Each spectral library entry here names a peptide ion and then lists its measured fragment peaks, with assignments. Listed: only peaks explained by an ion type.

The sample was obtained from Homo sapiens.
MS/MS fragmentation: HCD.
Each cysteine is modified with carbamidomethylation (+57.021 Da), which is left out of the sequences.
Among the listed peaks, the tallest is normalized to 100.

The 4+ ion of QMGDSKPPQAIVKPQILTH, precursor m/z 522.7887
110.0720 (36) <imm H>, 156.0771 (100) <y1>, 232.1120 (17) <a2>, 239.1140 (13) <y2-18>, 242.0962 (18) <b2-18>
243.0801 (39) <b2-17>, 257.1250 (24) <y2>, 260.1078 (7) <b2>, 300.0999 (6) <b3-17>, 323.1736 (5) <int. PPQ>
339.2035 (7) <int. PQI>, 370.2104 (13) <y3>, 388.1852 (5) <int. GDSK>, 414.1450 (40) <b4-18>, 415.1377 (6) <b4-17>
502.1671 (9) <b5-17>, 518.5341 (5) <p-17(4+)>, 560.3503 (13) <y10(2+)>, 606.3642 (6) <int. PPQAIV>, 629.2736 (22) <b6-18>
672.9113 (6) <y12(2+)>, 708.4080 (46) <y6>, 721.4283 (24) <y13(2+)>, 727.3082 (6) <b7-17>, 836.5070 (7) <y7>
Estimated confidence: 0.99

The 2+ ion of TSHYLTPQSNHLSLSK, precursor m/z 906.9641
101.0708 (9) <imm Q>, 110.0715 (71) <imm H>, 129.1026 (26) <y1-18>, 136.0755 (5) <imm Y>, 147.1124 (15) <y1>
187.1435 (11) <int. LT-28>, 215.1387 (23) <int. LT>, 234.1437 (14) <y2>, 273.1341 (15) <int. HY-28>, 301.1290 (28) <int. HY>
308.1351 (46) <b3-18>, 314.2065 (33) <int. LSL>, 326.1457 (100) <b3>, 347.2275 (5) <y3>, 434.2592 (21) <y4>
461.2127 (23) <a4>, 489.2093 (67) <b4>, 547.3431 (14) <y5>, 564.2542 (6) <int. PQSNH>, 574.2989 (12) <a5>
584.2864 (11) <b5-18>, 602.2948 (37) <b5>, 675.3445 (5) <a6>, 685.3274 (22) <b6-18>, 703.3380 (23) <b6>
724.8468 (5) <b13-18(2+)>, 1092.5691 (12) <y10-18>, 1093.5510 (5) <y10-17>, 1110.5857 (98) <y10>, 1194.6080 (5) <y11-17>
1211.6356 (44) <y11>, 1324.7181 (33) <y12>, 1487.7798 (21) <y13>
Estimated confidence: 0.99

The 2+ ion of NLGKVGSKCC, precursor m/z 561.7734
133.0429 (18) <imm C(cam)>, 179.0485 (18) <y1>, 186.1234 (35) <int. GK>, 200.1390 (100) <a2>, 228.1337 (36) <b2>
273.1541 (5) <int. GSK>, 285.1542 (7) <b3>, 299.2061 (5) <int. LGK>, 339.0784 (33) <y2>, 398.2731 (5) <int. LGKV>
433.1895 (6) <int. GSKC>, 448.2119 (15) <y8(2+)>, 467.1760 (10) <y3>, 472.7538 (6) <b9(2+)>, 504.7534 (16) <y9(2+)>
512.3186 (12) <b5>, 552.7630 (31) <p-18(2+)>, 611.2263 (51) <y5>, 710.2962 (47) <y6>, 838.3848 (16) <y7>
877.4097 (6) <y8-18>, 895.4110 (64) <y8>
Estimated confidence: 0.99

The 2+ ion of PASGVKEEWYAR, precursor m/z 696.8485
102.0550 (25) <imm E>, 136.0756 (44) <imm Y>, 141.1022 (89) <a2>, 158.0924 (19) <y1-17>, 159.0913 (24) <imm W>
169.0969 (88) <b2>, 175.1190 (96) <y1>, 228.1343 (33) <a3>, 246.1555 (20) <y2>, 256.1281 (33) <b3>
313.1510 (44) <b4>, 384.2246 (36) <a5>, 412.2184 (27) <b5>, 491.2441 (25) <y7(2+)>, 595.2956 (42) <y4>
612.8044 (51) <y10(2+)>, 613.3038 (53) <y10(2+) 13C>, 648.3209 (40) <y11(2+)>, 687.8355 (20) <p-18(2+)>, 724.3403 (41) <y5>
853.3831 (71) <y6>, 981.4729 (100) <y7>, 1137.5656 (21) <y9>, 1224.5977 (39) <y10>, 1295.6229 (26) <y11>
Estimated confidence: 0.99

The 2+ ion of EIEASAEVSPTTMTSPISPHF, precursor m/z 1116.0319
102.0551 (15) <a1>, 110.0714 (6) <imm H>, 159.0760 (9) <int. AS>, 201.0865 (31) <int. EA>, 215.1384 (27) <a2>
225.1228 (27) <b2-18>, 235.1185 (18) <int. PH>, 243.1331 (30) <b2>, 270.1076 (20) <int. EAS-18>, 288.1186 (23) <int. EAS>
300.1541 (9) <int. AEV>, 303.1448 (34) <y2>, 314.1698 (12) <int. IEA>, 354.1652 (30) <b3-18>, 359.1545 (14) <int. EASA>
372.1757 (24) <b3>, 387.1877 (12) <int. SAEV>, 400.1972 (44) <y3>, 425.2026 (20) <b4-18>, 443.2154 (18) <b4>
487.2287 (18) <y4>, 512.2342 (38) <b5-18>, 530.2448 (16) <b5>, 583.2686 (27) <b6-18>, 601.2755 (22) <b6>
619.2753 (7) <int. PTTMTS>, 697.3650 (75) <y6>, 702.3306 (6) <a7>, 712.3123 (19) <b7-18>, 730.3241 (31) <b7>
784.3949 (30) <y7>, 811.3840 (10) <b8-18>, 829.3937 (17) <b8>, 885.4443 (21) <y8>, 1016.4850 (14) <y9>
1218.5851 (7) <y11>, 1297.6229 (7) <y12-18>, 1315.6332 (87) <y12>, 1384.6436 (8) <y13-18>, 1402.6665 (100) <y13>
1501.7303 (33) <y14>, 1630.7767 (18) <y15>, 1701.8110 (12) <y16>, 1788.8363 (11) <y17>
Estimated confidence: 0.99